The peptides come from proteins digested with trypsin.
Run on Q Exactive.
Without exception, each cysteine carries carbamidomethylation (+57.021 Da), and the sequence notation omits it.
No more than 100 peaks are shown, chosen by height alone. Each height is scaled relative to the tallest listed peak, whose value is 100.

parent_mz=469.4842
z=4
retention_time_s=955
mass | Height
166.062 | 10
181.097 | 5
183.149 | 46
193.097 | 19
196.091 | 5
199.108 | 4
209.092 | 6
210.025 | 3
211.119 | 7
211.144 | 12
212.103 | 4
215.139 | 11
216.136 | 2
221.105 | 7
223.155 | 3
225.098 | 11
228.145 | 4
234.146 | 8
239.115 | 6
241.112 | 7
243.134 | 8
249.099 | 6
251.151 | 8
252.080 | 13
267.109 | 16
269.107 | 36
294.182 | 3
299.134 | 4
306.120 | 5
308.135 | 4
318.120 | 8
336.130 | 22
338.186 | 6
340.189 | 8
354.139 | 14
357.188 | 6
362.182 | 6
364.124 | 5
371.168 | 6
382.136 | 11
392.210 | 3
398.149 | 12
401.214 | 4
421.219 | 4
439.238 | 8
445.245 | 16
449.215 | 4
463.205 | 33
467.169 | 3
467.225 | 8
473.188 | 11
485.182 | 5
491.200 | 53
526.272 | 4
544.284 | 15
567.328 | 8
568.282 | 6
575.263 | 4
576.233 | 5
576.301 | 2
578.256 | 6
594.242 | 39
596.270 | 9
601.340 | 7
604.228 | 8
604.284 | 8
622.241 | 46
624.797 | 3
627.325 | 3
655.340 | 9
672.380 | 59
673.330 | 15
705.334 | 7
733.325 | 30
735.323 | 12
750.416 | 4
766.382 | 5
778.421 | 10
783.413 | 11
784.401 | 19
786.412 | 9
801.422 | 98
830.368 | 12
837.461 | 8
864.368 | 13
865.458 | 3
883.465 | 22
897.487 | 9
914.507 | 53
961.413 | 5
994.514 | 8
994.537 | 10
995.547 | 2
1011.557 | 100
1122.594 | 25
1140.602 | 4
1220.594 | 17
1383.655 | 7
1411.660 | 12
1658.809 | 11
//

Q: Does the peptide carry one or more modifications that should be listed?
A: No, none.

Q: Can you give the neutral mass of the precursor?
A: 1873.908 Da. Working: subtract the proton mass 1.00728 from the m/z, then multiply by 4.

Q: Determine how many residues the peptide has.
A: It contains 16 residues.

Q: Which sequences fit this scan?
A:
1) MHESHLEPIEARPNSK (0.99)

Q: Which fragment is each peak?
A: 1011.557: y9, 801.422: y7, 672.380: y6, 491.200: int(HESH), 914.507: y8, 622.241: b5, 183.149: int(PI-CO), 594.242: a5, 269.107: b2, 1122.594: y10-H2O, 336.130: int(HES-H2O), 784.401: y7-NH3, 267.109: int(HE), 445.245: y4, 354.139: int(HES), 864.368: b7, 735.323: b6, 398.149: b3, 211.144: int(PI), 225.098: int(SH), 783.413: y7-H2O, 215.139: int(LE-CO), 994.537: y9-NH3, 897.487: y8-NH3, 467.225: int(ESHL), 567.328: int(PIEAR), 243.134: int(LE), 234.146: y2, 251.151: int(HL), 604.228: b5-H2O, 340.189: int(LEP), 241.112: a2, 601.340: y5, 357.188: int(EAR), 239.115: int(HE-CO), 249.099: int(HE-H2O), 485.182: b4, 961.413: b8, 228.145: int(AR), 1140.602: y10, 299.134: int(PNS), 212.103: int(PN), 401.214: y7^2, 467.169: b4-H2O, 392.210: y7-H2O^2, 223.155: int(HL-CO), 995.547: y9-NH3 iso1, 216.136: y2-H2O